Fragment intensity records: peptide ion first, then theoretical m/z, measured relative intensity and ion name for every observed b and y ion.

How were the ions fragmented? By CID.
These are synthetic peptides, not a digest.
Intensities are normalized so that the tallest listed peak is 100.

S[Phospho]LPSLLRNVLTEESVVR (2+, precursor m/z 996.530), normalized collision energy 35
460.29, 100.0% <y(4)>
589.33, 77.0% <y(5)>
847.44, 70.0% <b(7)>
932.50, 51.0% <y(8)>
1145.62, 34.0% <y(10)>
707.90, 33.0% <y(12)++>
718.37, 23.0% <y(6)>
1532.77, 18.0% <b(13)>
819.42, 17.0% <y(7)>
807.96, 16.0% <y(14)++>
651.36, 15.0% <y(11)++>
1173.64, 15.0% <b(10)>
1031.57, 13.0% <y(9)>
1060.56, 11.0% <b(9)>
1403.73, 11.0% <b(12)>
1817.94, 11.0% <b(16)>
764.45, 9.0% <y(13)++>
909.47, 8.0% <b(16)++>
961.49, 7.0% <b(8)>
373.26, 4.0% <y(3)>
766.89, 4.0% <b(13)++>
810.41, 4.0% <b(14)++>
1274.69, 4.0% <b(11)>
573.31, 2.0% <y(10)++>
691.34, 2.0% <b(6)>
702.37, 2.0% <b(12)++>
1718.87, 2.0% <b(15)>
516.29, 1.0% <y(9)++>
587.32, 1.0% <b(10)++>
1301.72, 1.0% <y(11)>
1414.80, 1.0% <y(12)>
1614.92, 1.0% <y(14)>
1619.80, 1.0% <b(14)>

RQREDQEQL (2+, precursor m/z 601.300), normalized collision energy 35
471.72, 100.0% <b(7)++>
685.34, 82.9% <b(5)>
535.75, 63.4% <b(8)++>
343.17, 61.0% <b(5)++>
441.27, 29.3% <b(3)>
517.26, 29.3% <y(4)>
407.20, 24.4% <b(6)++>
523.25, 19.5% <y(8)++>
570.31, 19.5% <b(4)>
260.16, 7.3% <y(2)>
285.17, 4.9% <b(2)>
917.43, 4.9% <y(7)>
1045.49, 4.9% <y(8)>

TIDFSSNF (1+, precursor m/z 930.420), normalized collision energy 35
765.34, 100.0% <b(7)>
716.29, 68.0% <y(6)>
564.27, 34.0% <b(5)>
601.26, 31.0% <y(5)>
477.23, 28.0% <b(4)>
651.30, 21.0% <b(6)>
454.19, 19.0% <y(4)>
330.17, 13.0% <b(3)>
367.16, 5.0% <y(3)>
280.13, 2.0% <y(2)>

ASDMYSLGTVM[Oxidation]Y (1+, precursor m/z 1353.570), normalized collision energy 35
1025.46, 100.0% <b(10)>
786.37, 76.9% <y(7)>
1172.50, 73.1% <b(11)>
768.32, 65.4% <b(7)>
699.34, 61.5% <y(6)>
568.21, 57.7% <b(5)>
926.39, 38.5% <b(9)>
586.25, 30.8% <y(5)>
949.43, 30.8% <y(8)>
825.34, 26.9% <b(8)>
1080.47, 11.5% <y(9)>
405.14, 3.8% <b(4)>
529.23, 3.8% <y(4)>
1195.50, 3.8% <y(10)>

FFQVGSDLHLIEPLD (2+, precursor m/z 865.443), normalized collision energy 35
1386.71, 100.0% <b(12)>
1257.66, 55.0% <b(11)>
791.91, 50.0% <y(14)++>
344.18, 38.0% <y(3)>
798.92, 38.0% <b(14)++>
718.38, 32.0% <y(13)++>
473.22, 27.0% <y(4)>
742.38, 27.0% <b(13)++>
836.45, 24.0% <y(7)>
1208.62, 19.0% <y(11)>
693.86, 12.0% <b(12)++>
949.54, 9.0% <y(8)>
1151.59, 9.0% <y(10)>
1307.68, 9.0% <y(12)>
423.20, 8.0% <b(3)>
781.35, 8.0% <b(7)>
1144.58, 7.0% <b(10)>
629.33, 6.0% <b(11)++>
1064.56, 6.0% <y(9)>
475.27, 5.0% <y(8)++>
1435.74, 5.0% <y(13)>
522.27, 4.0% <b(4)>
586.31, 4.0% <y(5)>
604.81, 4.0% <y(11)++>
699.39, 4.0% <y(6)>
1483.76, 4.0% <b(13)>
247.13, 3.0% <y(2)>
576.30, 3.0% <y(10)++>
894.44, 3.0% <b(8)>
1031.49, 3.0% <b(9)>
295.14, 2.0% <b(2)>
572.79, 2.0% <b(10)++>
666.32, 2.0% <b(6)>
516.25, 1.0% <b(9)++>
579.29, 1.0% <b(5)>

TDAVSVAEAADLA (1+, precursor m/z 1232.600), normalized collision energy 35
1143.55, 100.0% <b(12)>
1030.47, 48.0% <b(11)>
915.44, 16.0% <b(10)>
844.40, 9.0% <b(9)>
773.37, 5.0% <b(8)>
644.33, 3.0% <b(7)>
573.29, 2.0% <b(6)>
660.32, 2.0% <y(7)>
846.42, 2.0% <y(9)>
589.28, 1.0% <y(6)>

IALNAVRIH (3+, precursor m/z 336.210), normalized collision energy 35
412.26, 100.0% <b(4)>
447.27, 89.0% <y(8)++>
185.13, 11.0% <b(2)>
355.21, 6.0% <y(6)++>
595.37, 3.0% <y(5)>
156.08, 2.0% <y(1)>
425.26, 2.0% <y(3)>
524.33, 2.0% <y(4)>
298.21, 1.0% <b(3)>

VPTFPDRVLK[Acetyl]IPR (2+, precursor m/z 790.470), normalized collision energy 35
462.31, 100.0% <y(7)++>
1308.77, 60.0% <b(11)>
923.61, 54.0% <y(7)>
767.51, 53.0% <y(6)>
692.41, 39.0% <y(11)++>
740.94, 36.0% <y(12)++>
657.32, 33.0% <b(6)>
1195.68, 33.0% <b(10)>
641.89, 25.0% <y(10)++>
668.45, 23.0% <y(5)>
568.35, 21.0% <y(9)++>
1025.58, 19.0% <b(9)>
555.36, 17.0% <y(4)>
272.17, 15.0% <y(2)>
385.26, 15.0% <y(3)>
598.35, 13.0% <b(10)++>
1405.82, 11.0% <b(12)>
813.43, 10.0% <b(7)>
445.24, 9.0% <b(4)>
1135.69, 9.0% <y(9)>
298.18, 6.0% <b(3)>
912.49, 5.0% <b(8)>
519.82, 3.0% <y(8)++>
542.30, 3.0% <b(5)>
654.89, 3.0% <b(11)++>
703.41, 3.0% <b(12)++>
513.29, 2.0% <b(9)++>
1038.64, 2.0% <y(8)>
1282.76, 2.0% <y(10)>
384.26, 1.0% <y(6)++>
407.22, 1.0% <b(7)++>

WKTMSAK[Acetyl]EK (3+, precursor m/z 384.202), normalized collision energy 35
446.26, 100.0% <y(3)>
517.30, 76.0% <y(4)>
482.76, 65.0% <y(8)++>
604.33, 56.0% <y(5)>
302.67, 47.0% <y(5)++>
276.16, 32.0% <y(2)>
259.15, 24.0% <y(4)++>
317.65, 20.0% <b(5)++>
368.19, 18.0% <y(6)++>
353.17, 16.0% <b(6)++>
547.27, 16.0% <b(4)>
158.09, 14.0% <b(2)++>
502.75, 14.0% <b(8)++>
438.23, 12.0% <b(7)++>
147.11, 11.0% <y(1)>
315.18, 10.0% <b(2)>
418.71, 10.0% <y(7)++>
416.23, 8.0% <b(3)>
634.30, 8.0% <b(5)>
223.63, 7.0% <y(3)++>
705.34, 7.0% <b(6)>
274.14, 6.0% <b(4)++>
138.58, 2.0% <y(2)++>
208.62, 2.0% <b(3)++>
836.42, 2.0% <y(7)>
735.37, 1.0% <y(6)>

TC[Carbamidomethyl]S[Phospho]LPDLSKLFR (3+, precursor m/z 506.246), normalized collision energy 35
488.28, 100.0% <y(8)++>
382.24, 29.0% <y(6)++>
628.33, 24.0% <y(10)++>
544.83, 15.0% <y(9)++>
262.09, 12.0% <b(2)>
435.27, 11.0% <y(3)>
325.70, 7.0% <y(5)++>
439.76, 6.0% <y(7)++>
650.40, 5.0% <y(5)>
708.34, 5.0% <y(11)++>
322.19, 4.0% <y(2)>
429.08, 4.0% <b(3)>
563.37, 4.0% <y(4)>
175.12, 3.0% <y(1)>
282.19, 3.0% <y(4)++>
754.25, 2.0% <b(6)>
763.48, 2.0% <y(6)>
218.14, 1.0% <y(3)++>
541.73, 1.0% <b(9)++>
542.17, 1.0% <b(4)>
671.81, 1.0% <b(11)++>
975.56, 1.0% <y(8)>

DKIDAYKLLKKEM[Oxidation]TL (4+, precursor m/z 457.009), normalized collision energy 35
565.31, 100.0% <b(14)+++>
428.25, 74.6% <y(10)+++>
527.97, 69.1% <y(13)+++>
472.24, 25.5% <b(4)>
560.34, 23.6% <y(9)++>
417.72, 18.2% <b(7)++>
734.91, 16.4% <y(12)++>
439.60, 14.6% <b(11)+++>
531.63, 14.6% <b(13)+++>
439.75, 12.7% <y(7)++>
496.30, 9.1% <y(8)++>
677.39, 9.1% <y(11)++>
543.28, 7.3% <b(5)>
570.67, 7.3% <y(14)+++>
641.88, 7.3% <y(10)++>
244.13, 5.5% <b(2)>
357.21, 5.5% <b(3)>
474.26, 5.5% <b(8)++>
490.27, 5.5% <y(12)+++>
637.32, 5.5% <y(5)>
706.34, 5.5% <b(6)>
233.15, 3.6% <y(2)>
373.90, 3.6% <y(9)+++>
380.18, 3.6% <y(3)>
396.90, 3.6% <b(10)+++>
530.81, 3.6% <b(9)++>
383.21, 1.8% <y(6)++>
594.85, 1.8% <b(10)++>

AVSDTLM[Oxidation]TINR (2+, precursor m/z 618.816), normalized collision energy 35
533.76, 100.0% <y(9)++>
1066.52, 86.8% <y(9)>
650.33, 71.4% <y(5)>
503.29, 67.0% <y(4)>
289.16, 52.7% <y(2)>
763.41, 47.2% <y(6)>
587.30, 41.7% <b(6)>
734.34, 33.0% <b(7)>
948.47, 30.8% <b(9)>
864.46, 28.6% <y(7)>
474.22, 22.0% <b(5)>
979.49, 22.0% <y(8)>
402.25, 20.9% <y(3)>
1062.51, 13.2% <b(10)>
373.17, 9.9% <b(4)>
835.39, 9.9% <b(8)>
258.14, 6.6% <b(3)>
432.73, 6.6% <y(7)++>
583.30, 5.5% <y(10)++>
490.25, 2.2% <y(8)++>
175.12, 1.1% <y(1)>